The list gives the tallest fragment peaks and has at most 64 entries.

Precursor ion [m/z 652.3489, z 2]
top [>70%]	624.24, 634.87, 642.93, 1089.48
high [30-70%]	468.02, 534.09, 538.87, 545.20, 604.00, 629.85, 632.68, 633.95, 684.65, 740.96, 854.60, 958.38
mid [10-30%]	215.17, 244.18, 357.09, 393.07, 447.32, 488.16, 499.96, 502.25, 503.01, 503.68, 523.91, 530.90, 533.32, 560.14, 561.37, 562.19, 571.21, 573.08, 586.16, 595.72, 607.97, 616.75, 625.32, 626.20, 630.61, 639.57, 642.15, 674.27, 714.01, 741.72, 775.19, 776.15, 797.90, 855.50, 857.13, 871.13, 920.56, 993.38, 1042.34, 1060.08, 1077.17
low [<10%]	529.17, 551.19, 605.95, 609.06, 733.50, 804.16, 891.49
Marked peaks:
357.09  y3
573.08  y5
629.85  y6
857.13  y8
958.38  y9
1089.48  y10
545.20  y10²⁺
1060.08  b10
714.01  b7-NH3
1042.34  b10-H2O
642.93  p-H2O²⁺
Top hit: TLMTNLGESLPK - 99%
Mods: none
Molecular formula: C56H98N14O19S
Precursor error: -1.6 ppm
Bonds covered: 7 of 11
Observed mass: 1302.683 Da
Order not fixed by the main ion series: T1-L2, N5-L6, E8-S9, P11-K12

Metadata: Enzymatic digestion was performed using trypsin. Which instrument and fragmentation? Orbitrap Fusion Lumos and CID. Expect fragment mass errors of up to 0.5 m/z.